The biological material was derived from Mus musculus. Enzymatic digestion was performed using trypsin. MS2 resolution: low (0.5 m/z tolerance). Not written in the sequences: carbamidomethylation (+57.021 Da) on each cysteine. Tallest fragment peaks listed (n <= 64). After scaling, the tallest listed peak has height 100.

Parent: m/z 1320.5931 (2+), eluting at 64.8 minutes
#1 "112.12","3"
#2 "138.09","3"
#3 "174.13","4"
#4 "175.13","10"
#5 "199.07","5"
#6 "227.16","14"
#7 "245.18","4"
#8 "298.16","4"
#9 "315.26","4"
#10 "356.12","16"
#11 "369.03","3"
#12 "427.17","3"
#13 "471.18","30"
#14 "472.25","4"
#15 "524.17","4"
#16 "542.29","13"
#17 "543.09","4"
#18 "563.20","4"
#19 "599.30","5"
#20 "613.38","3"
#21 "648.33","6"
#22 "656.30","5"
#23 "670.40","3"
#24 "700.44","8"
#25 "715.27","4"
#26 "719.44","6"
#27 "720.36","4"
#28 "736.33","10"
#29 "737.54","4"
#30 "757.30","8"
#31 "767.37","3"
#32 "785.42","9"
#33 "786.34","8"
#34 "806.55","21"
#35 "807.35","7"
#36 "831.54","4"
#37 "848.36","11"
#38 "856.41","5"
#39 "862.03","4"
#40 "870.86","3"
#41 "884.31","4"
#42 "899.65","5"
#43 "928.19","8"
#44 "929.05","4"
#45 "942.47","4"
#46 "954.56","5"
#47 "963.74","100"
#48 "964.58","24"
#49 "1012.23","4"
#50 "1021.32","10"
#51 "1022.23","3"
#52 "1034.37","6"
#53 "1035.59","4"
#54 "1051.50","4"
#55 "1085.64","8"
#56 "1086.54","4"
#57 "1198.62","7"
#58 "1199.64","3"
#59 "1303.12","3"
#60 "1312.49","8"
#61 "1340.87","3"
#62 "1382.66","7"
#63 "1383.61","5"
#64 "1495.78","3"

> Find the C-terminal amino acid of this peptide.
R, arginine.

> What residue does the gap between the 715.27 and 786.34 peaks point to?
The interval measures 71.07 and matches alanine (A), residue mass 71.04.

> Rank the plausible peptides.
[+42.0106]-MAPEEDAGGEVLGGSFWEAGNYRR
Conf.: 99%

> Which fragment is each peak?
174.13 (b1+); 175.13 (y1+); 227.16 (b2-H2O+); 245.18 (b2+); 471.18 (b4+); 472.25 (b4+ M+1); 648.33 (y5-NH3+); 700.44 (y12++); 715.27 (b6+); 719.44 (y6-NH3+); 736.33 (y6+); 757.30 (y13++); 786.34 (b7+); 806.55 (y14++); 848.36 (y7-NH3+); 899.65 (y16++); 928.19 (y17++); 963.74 (y18++); 1021.32 (y19++); 1051.50 (y8+); 1085.64 (y20++); 1198.62 (y9+); 1199.64 (y9+ M+1); 1312.49 (p-NH3++); 1382.66 (y12-NH3+); 1383.61 (y12-NH3+ M+1); 1495.78 (y13-NH3+)